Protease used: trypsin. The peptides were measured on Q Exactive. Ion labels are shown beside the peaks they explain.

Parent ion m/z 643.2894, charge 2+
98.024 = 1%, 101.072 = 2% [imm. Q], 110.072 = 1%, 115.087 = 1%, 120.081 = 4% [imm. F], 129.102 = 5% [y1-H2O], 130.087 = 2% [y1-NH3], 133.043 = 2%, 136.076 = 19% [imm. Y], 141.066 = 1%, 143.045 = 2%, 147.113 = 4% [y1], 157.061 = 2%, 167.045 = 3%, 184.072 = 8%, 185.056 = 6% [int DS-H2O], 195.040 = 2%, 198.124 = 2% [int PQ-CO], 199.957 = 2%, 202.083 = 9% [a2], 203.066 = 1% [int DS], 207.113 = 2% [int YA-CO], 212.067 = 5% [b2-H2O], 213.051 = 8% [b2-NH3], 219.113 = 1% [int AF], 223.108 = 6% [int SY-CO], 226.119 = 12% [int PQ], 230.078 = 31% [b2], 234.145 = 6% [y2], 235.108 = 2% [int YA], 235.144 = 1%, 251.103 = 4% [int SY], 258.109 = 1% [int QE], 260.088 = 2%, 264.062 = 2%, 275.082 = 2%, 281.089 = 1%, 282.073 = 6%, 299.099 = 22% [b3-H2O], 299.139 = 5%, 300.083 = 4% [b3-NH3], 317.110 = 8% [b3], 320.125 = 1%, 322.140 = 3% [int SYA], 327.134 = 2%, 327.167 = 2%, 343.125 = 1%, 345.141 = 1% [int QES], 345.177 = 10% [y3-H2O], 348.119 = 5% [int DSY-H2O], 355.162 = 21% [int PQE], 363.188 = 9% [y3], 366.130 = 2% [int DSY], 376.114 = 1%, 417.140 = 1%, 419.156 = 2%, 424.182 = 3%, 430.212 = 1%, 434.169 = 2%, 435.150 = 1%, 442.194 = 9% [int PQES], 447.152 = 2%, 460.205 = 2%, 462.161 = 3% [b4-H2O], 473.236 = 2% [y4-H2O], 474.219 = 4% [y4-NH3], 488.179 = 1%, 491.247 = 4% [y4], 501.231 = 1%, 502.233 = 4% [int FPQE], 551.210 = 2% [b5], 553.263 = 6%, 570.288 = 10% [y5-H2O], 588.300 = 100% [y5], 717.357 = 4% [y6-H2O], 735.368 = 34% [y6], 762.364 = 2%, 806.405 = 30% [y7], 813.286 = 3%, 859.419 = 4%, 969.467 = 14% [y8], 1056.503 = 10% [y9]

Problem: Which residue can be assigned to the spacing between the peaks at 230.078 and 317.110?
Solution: Delta = 87.032; match: serine (S) (residue mass 87.032).

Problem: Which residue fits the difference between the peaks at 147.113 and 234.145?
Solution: Measured gap 87.032 versus residue mass 87.032: a match to serine (S).

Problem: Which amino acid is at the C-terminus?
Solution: Lysine, written K.

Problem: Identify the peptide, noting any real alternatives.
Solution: NDSYAFPQESK
Match confidence: very high, 99%